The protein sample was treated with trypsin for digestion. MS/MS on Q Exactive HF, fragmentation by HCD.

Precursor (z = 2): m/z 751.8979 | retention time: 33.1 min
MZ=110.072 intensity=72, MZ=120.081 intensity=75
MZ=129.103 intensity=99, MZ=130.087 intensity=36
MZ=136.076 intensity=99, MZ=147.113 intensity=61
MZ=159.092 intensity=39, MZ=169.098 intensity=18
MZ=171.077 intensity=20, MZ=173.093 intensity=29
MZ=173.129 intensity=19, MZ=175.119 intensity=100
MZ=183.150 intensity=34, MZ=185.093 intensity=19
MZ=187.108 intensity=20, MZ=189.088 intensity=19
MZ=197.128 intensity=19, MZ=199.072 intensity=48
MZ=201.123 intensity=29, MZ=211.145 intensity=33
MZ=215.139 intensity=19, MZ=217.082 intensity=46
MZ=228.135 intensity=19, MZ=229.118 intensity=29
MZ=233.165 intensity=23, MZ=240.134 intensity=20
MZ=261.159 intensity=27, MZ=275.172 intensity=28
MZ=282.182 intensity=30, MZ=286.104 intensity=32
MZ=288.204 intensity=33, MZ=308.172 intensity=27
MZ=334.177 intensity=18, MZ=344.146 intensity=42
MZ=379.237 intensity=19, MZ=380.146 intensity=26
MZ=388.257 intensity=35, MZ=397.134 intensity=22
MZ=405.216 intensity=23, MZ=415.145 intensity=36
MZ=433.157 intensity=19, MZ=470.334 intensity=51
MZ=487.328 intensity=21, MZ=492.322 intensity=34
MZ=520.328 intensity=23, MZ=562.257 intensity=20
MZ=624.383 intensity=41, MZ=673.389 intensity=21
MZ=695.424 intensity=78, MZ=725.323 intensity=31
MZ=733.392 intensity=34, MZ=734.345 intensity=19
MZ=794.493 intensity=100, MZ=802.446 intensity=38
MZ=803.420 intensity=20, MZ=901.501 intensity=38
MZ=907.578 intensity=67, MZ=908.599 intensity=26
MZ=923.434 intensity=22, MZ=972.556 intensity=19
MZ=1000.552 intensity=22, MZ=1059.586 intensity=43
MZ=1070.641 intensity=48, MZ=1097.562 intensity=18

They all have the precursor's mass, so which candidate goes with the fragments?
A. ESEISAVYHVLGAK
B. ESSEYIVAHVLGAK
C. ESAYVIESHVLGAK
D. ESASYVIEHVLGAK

The peptide is ESSEYIVAHVLGAK (B).

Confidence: 99%
Peak assignments:
110.072 → Imm-H
129.103 → y1-H2O
130.087 → y1-NH3
136.076 → Imm-Y
147.113 → y1
189.088 → a2
199.072 → b2-H2O
201.123 → y2-NH3
217.082 → b2
275.172 → y3
286.104 → b3-H2O
308.172 → internal VAH
380.146 → internal SEY
388.257 → y4
415.145 → b4-H2O
433.157 → b4
487.328 → y5
624.383 → y6
695.424 → y7
794.493 → y8
907.578 → y9
1070.641 → y10